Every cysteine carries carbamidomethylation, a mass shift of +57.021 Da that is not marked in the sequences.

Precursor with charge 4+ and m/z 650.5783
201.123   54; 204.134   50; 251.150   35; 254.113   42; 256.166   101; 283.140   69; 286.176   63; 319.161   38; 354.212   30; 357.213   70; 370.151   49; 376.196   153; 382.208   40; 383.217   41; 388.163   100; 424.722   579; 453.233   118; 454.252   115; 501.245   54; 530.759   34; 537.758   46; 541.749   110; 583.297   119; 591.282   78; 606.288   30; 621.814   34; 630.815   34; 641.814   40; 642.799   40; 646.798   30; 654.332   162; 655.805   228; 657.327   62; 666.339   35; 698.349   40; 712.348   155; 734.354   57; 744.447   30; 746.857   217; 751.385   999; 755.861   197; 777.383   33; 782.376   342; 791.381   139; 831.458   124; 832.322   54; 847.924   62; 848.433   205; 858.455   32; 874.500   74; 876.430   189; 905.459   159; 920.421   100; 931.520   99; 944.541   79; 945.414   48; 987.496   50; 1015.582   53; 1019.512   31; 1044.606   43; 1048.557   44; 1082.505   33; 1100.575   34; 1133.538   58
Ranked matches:
  YSHLTDDLHVEISALGPPAEAHAR 0.99
Mods: none
Formula: C114H175N33O37
Precursor error: +0.5 ppm
Intensity explained: 71%
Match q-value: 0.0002
Protein match: K Homology domain-containing protein (PSYICH_LOCUS14399, A0A9P0D9W0)
Neutral mass: 2598.284 Da
What each peak is: 201.123 internal IS; 251.150 internal HL; 370.151 b3-H2O; 376.196 y7^2; 383.217 y3; 388.163 b3; 424.722 y8^2; 453.233 y9^2; 454.252 y4; 501.245 b4; 541.749 b9^2; 583.297 y5; 591.282 b10^2; 646.798 b11-H2O^2; 654.332 y6; 655.805 b11^2; 712.348 b12^2; 734.354 y7-NH3; 746.857 b13-H2O^2; 751.385 y7; 755.861 b13^2; 782.376 b14-H2O^2; 791.381 b14^2; 847.924 b15^2; 848.433 y8; 876.430 b16^2; 905.459 y9

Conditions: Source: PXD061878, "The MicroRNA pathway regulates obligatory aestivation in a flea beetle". Sample organism: Psylliodes chrysocephalus. Whole bodies of four females pooled, urea/thiourea extraction, chloroform/methanol precipitation, trypsin digestion in RapiGest, C18 StageTip cleanup; nano-LC reversed phase on Q Exactive HF, data-dependent top-10 HCD, label-free quantification in MaxQuant. Conditions of this sample: material: whole body, adult females (pool of 4). The proteins had been digested by trypsin. The experiment used HCD for fragmentation.